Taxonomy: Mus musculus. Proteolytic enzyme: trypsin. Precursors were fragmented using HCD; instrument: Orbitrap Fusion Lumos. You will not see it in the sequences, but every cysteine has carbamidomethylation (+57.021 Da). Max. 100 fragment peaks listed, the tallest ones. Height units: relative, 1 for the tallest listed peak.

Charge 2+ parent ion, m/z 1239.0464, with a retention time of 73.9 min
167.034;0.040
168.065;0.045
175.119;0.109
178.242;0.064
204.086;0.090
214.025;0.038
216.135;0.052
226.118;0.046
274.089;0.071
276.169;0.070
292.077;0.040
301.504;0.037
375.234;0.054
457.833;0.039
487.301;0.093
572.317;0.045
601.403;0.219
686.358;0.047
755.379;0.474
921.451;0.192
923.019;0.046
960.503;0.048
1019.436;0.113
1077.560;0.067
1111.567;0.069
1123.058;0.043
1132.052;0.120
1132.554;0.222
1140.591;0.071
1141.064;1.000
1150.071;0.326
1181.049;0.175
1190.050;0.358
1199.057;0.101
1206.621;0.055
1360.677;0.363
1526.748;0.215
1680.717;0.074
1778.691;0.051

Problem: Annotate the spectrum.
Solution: 175.119 [y_1], 276.169 [y_2], 375.234 [y_3], 572.317 [b_5], 601.403 [y_5], 686.358 [b_6], 755.379 [b_7-H3PO4], 1019.436 [b_9-H3PO4], 1077.560 [y_9], 1190.050 [p-H3PO4++], 1360.677 [y_12], 1526.748 [y_14-H3PO4], 1778.691 [b_16-H3PO4]

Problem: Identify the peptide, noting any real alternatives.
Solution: SRQSLNS[Phospho]PS[Phospho]PGETEMDLLVTR
Confidence: 99%

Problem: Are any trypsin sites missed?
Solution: Number missed: 1, directly after R2.

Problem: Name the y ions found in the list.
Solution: y1, y2, y3, y5, y9 and y12.

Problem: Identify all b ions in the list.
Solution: b5 and b6.

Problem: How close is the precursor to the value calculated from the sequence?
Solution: With a calculated m/z of 1239.0426, the error comes to +3.1 ppm.